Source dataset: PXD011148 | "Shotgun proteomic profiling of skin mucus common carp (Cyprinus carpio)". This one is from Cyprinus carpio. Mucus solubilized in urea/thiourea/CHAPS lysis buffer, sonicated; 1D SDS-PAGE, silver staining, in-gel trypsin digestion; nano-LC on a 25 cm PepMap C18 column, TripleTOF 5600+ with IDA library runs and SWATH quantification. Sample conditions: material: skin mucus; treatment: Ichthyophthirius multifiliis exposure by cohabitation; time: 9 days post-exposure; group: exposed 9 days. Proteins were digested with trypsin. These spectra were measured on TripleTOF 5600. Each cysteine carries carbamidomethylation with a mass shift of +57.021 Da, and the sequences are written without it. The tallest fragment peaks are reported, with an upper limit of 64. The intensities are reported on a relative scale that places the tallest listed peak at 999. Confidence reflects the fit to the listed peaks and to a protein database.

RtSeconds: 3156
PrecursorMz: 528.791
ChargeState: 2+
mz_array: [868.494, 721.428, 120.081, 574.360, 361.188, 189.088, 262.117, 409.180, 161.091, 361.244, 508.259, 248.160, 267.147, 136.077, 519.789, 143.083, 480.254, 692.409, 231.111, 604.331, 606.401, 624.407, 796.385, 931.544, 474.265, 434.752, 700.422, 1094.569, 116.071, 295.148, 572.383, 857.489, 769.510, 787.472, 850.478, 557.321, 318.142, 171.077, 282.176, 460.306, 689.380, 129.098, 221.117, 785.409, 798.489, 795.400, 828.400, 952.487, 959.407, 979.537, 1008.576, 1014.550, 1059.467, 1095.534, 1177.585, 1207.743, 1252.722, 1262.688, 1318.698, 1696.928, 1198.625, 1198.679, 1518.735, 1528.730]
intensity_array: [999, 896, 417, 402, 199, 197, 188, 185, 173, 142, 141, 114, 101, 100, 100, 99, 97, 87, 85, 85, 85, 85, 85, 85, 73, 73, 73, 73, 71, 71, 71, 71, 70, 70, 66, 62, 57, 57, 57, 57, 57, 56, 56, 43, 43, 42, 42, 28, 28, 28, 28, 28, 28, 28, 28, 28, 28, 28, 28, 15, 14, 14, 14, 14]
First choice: STFFNVLTK (very high)
PTMs: none
Elemental formula: C50H77N11O14
Explained intensity: 62%
Bonds covered: 6 of 8
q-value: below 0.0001
Measured neutral mass: 1055.567 Da
Peaks accounted for:
m/z 868.494: y7
m/z 721.428: y6
m/z 120.081: immonium F
m/z 574.360: y5
m/z 361.188: FNV internal
m/z 189.088: b2
m/z 262.117: FN internal
m/z 161.091: a2
m/z 361.244: y3
m/z 508.259: FFNV internal
m/z 248.160: y2
m/z 519.789: precursor-H2O^2+
m/z 434.752: y7^2+
m/z 850.478: y7-H2O
m/z 557.321: y5-NH3
m/z 318.142: b3-H2O
m/z 171.077: b2-H2O
m/z 460.306: y4